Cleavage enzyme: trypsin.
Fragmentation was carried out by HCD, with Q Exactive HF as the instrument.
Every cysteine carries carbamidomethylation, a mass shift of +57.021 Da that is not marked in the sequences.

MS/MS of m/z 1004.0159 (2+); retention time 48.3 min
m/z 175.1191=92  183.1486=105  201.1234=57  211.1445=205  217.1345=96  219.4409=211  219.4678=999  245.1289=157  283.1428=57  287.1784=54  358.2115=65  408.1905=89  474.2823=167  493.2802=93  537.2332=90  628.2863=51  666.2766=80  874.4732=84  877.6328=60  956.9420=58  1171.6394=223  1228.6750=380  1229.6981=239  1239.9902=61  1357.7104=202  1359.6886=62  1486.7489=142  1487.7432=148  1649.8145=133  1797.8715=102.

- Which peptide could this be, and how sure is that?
  LPFYEEGPTVTLADLWR
Estimated confidence: very high, 99%

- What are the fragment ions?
  y1 175.1191, y3 474.2823, y7 874.4732, y10 1171.6394, y11 1228.6750, y12 1357.7104, y13 1486.7489, y14 1649.8145, b2 211.1445, b3 358.2115, a2 183.1486, int. PFY 408.1905, int. PFYE 537.2332, int. PFYEE 666.2766, y13 M+1 1487.7432

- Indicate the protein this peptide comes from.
  DEAH-box RNA/DNA helicase, putative (BN1205_009850, B9QI34), residues 1656 to 1672.

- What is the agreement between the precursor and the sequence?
  That is an error of +1.2 ppm, since the calculated m/z is 1004.0147.

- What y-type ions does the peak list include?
  y1, y3, y7, y10, y11, y12, y13 and y14.